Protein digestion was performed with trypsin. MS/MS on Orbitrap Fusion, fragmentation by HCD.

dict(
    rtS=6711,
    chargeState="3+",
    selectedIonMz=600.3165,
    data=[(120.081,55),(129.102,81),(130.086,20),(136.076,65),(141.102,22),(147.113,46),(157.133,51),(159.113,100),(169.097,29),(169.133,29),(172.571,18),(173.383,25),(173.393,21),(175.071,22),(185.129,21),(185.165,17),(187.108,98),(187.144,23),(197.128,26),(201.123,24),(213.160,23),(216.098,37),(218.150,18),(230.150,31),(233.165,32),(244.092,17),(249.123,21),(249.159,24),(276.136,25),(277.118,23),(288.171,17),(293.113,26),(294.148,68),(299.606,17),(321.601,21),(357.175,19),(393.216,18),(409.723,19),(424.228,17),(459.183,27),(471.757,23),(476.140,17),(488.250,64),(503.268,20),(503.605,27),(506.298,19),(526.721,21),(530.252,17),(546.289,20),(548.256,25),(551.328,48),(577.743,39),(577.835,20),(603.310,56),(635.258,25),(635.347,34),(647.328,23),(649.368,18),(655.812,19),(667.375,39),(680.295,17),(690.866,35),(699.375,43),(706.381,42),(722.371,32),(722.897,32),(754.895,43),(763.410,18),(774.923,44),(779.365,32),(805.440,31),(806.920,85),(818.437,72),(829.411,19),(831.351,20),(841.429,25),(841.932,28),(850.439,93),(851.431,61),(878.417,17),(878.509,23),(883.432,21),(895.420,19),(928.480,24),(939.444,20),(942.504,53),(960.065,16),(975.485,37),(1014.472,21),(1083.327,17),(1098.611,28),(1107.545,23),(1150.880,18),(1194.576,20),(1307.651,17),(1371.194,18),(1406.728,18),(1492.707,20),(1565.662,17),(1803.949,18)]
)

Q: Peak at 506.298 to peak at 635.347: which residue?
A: For a gap of 129.049, the match is glutamate (E), with residue mass 129.043.

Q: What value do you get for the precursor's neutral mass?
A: The neutral mass is 1797.928 Da, from (m/z − 1.00728) × 3.

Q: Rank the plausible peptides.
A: VSSQQDIVHVAELVM[+15.9949]K
Conf.: 99%

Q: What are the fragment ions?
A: 129.102 -> y1-H2O | 130.086 -> y1-NH3 | 147.113 -> y1 | 159.113 -> a2 | 169.097 -> b2-H2O | 187.108 -> b2 | 230.150 -> y2-CH4SO | 276.136 -> y2-H2O | 277.118 -> y2-NH3 | 294.148 -> y2 | 357.175 -> internal QDI | 393.216 -> y3 | 459.183 -> internal SQQD | 471.757 -> y8 2+ | 506.298 -> y4 | 530.252 -> b5 | 577.835 -> y10 2+ | 635.347 -> y5 | 647.328 -> b12 2+ | 667.375 -> y12-CH4SO 2+ | 690.866 -> y12-NH3 2+ | 699.375 -> y12 2+ | 706.381 -> y6 | 754.895 -> y13-NH3 2+ | 763.410 -> y13 2+ | 774.923 -> y14-CH4SO 2+ | 805.440 -> y7 | 806.920 -> y14 2+ | 818.437 -> y15-CH4SO 2+ | 841.429 -> y15-H2O 2+ | 841.932 -> y15-NH3 2+ | 850.439 -> y15 2+ | 878.509 -> y8-CH4SO | 942.504 -> y8 | 1406.728 -> b13

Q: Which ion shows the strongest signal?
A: The m/z 159.113 peak is a2, meaning the first 2 residues (VS), charge 1+, minus CO.